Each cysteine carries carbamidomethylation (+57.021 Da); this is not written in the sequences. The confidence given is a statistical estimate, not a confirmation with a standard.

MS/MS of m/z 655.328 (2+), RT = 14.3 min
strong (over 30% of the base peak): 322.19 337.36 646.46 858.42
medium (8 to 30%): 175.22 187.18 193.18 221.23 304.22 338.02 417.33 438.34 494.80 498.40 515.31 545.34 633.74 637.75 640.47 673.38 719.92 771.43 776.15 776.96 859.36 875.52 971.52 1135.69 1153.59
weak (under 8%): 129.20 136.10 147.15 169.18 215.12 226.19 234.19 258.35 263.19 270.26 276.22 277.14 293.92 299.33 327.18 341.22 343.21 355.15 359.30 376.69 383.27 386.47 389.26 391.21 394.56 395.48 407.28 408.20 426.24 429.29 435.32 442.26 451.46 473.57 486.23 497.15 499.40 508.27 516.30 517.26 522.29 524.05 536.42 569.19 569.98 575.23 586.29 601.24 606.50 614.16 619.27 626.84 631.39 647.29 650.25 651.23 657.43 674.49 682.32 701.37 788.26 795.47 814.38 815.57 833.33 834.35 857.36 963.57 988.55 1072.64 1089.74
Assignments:
175.22,y1
515.31,y4
586.29,y5
673.38,y6
337.36,y6(2+)
875.52,y8
438.34,y8(2+)
988.55,y9
494.80,y9(2+)
1089.74,y10
545.34,y10(2+)
221.23,b2
322.19,b3
435.32,b4
522.29,b5
795.47,b8
1135.69,b11
498.40,y4-NH3
771.43,y7-NH3
858.42,y8-NH3
971.52,y9-NH3
1072.64,y10-NH3
304.22,b3-H2O
417.33,b4-H2O
619.27,b6-H2O
193.18,a2
407.28,a4
646.46,precursor-H2O(2+)
136.10,Imm-Y
499.40,y4-NH3 iso1
516.30,y4 iso1
674.49,y6 iso1
859.36,y8-NH3 iso1
Leading candidate: GYTISDSAPSRR - 0.99
Modified residues: none
Theoretical neutral mass: 1308.6422 Da
Bond coverage: 8 of 11
Taxon: Homo sapiens
Observed mass: 1308.641 Da

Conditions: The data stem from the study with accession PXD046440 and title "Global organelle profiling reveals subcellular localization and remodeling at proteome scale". Species in the dataset: Homo sapiens and Human coronavirus OC43. The sample: strain: HEK293; material: cells. Enzyme: trypsin. Run on Orbitrap Fusion Lumos, fragmented with HCD. MS2 resolution: low (0.5 m/z tolerance).